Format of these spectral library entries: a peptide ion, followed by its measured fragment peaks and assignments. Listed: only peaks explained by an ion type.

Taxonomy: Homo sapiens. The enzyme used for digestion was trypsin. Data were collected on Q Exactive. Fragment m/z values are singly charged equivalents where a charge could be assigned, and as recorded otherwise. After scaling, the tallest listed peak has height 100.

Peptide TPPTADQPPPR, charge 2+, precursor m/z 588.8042
Masse 171.112 Int. 24 [a2]
Masse 199.107 Int. 16 [b2]
Masse 466.278 Int. 15 [y4]
Masse 594.332 Int. 5 [y5]
Masse 780.396 Int. 5 [y7]
Masse 881.443 Int. 9 [y8]
Masse 978.496 Int. 100 [y9]
Masse 1075.551 Int. 70 [y10]
P(correct): 0.99

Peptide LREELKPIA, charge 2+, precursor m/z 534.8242
Masse 183.149 Int. 28 [internal-PI-CO]
Masse 203.138 Int. 3 [y2]
Masse 211.144 Int. 17 [internal-PI]
Masse 253.164 Int. 2 [b2-NH3]
Masse 270.193 Int. 1 [b2]
Masse 300.191 Int. 27 [y3]
Masse 339.239 Int. 4 [internal-LKP]
Masse 424.751 Int. 1 [b7-H2O(2+)]
Masse 428.286 Int. 1 [y4]
Masse 511.250 Int. 4 [b4-NH3]
Masse 528.276 Int. 10 [b4]
Masse 641.362 Int. 12 [b5]
Masse 769.454 Int. 89 [b6]
Masse 866.506 Int. 34 [b7]
Masse 951.594 Int. 32 [a8]
Masse 979.592 Int. 25 [b8]
Masse 1068.638 Int. 100 [p]
P(correct): 0.99

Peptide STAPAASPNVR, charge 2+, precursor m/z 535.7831
Masse 141.101 Int. 9 [internal-AP-CO]
Masse 169.097 Int. 10 [internal-AP]
Masse 171.075 Int. 19 [b2-H2O]
Masse 175.118 Int. 7 [y1]
Masse 185.091 Int. 1 [internal-SP]
Masse 189.085 Int. 2 [b2]
Masse 240.133 Int. 5 [internal-APA]
Masse 242.114 Int. 10 [b3-H2O]
Masse 260.124 Int. 1 [b3]
Masse 311.172 Int. 1 [internal-PNV]
Masse 485.282 Int. 6 [y4]
Masse 572.311 Int. 14 [y5]
Masse 643.349 Int. 34 [y6]
Masse 714.384 Int. 29 [y7]
Masse 811.438 Int. 100 [y8]
Masse 882.472 Int. 2 [y9]
P(correct): 0.99

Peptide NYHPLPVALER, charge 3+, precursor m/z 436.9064
Masse 175.118 Int. 21 [y1]
Masse 304.160 Int. 13 [y2]
Masse 415.172 Int. 26 [b3]
Masse 417.244 Int. 29 [y3]
Masse 488.281 Int. 100 [y4]
Masse 587.349 Int. 25 [y5]
Masse 597.312 Int. 13 [a5]
Masse 625.306 Int. 69 [b5]
Masse 684.403 Int. 36 [y6]
P(correct): 0.99